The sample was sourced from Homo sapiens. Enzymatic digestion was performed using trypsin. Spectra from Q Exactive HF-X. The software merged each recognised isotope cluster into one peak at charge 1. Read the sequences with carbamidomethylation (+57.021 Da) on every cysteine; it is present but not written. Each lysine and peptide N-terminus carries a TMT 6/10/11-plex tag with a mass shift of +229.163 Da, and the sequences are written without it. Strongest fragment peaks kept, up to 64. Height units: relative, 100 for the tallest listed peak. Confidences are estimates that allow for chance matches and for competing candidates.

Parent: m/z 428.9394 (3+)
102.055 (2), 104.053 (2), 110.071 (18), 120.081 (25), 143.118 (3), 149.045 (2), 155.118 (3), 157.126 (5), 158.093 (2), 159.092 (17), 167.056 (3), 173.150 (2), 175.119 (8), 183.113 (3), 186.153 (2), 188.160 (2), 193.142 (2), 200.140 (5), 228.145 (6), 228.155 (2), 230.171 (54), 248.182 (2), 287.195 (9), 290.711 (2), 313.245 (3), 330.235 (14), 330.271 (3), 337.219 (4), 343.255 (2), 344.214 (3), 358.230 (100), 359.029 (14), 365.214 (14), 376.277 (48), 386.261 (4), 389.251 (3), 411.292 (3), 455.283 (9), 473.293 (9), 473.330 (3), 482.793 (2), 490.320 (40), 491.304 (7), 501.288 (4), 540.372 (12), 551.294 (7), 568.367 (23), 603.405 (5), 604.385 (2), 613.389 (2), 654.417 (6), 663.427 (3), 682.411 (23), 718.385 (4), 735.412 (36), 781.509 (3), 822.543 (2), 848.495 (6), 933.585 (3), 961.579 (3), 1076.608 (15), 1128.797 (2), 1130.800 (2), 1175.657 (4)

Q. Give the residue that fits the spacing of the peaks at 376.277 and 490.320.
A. Between the peaks lies a gap of 114.043, matching asparagine (N), for which the residue mass is 114.043.

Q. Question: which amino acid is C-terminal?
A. The residue is lysine (K).

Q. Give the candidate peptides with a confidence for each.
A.
1. GAPLNINK	99%

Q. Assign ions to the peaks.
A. cleaved tag 230.171; b1 287.195; a2 330.235; b2 358.230; y1 376.277; b3 455.283; y2-NH3 473.293; y2 490.320; y7-NH3++ 491.304; a4 540.372; b4 568.367; y3 603.405; a5 654.417; b5 682.411

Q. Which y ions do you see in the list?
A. y1, y2 and y3.

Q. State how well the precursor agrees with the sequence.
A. Calc. m/z 428.9395, error -0.3 ppm.

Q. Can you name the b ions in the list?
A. b1, b2, b3, b4 and b5.

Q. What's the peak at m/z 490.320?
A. The identity of the m/z 490.320 peak is y2: the last 2 residues (NK), charge 1+.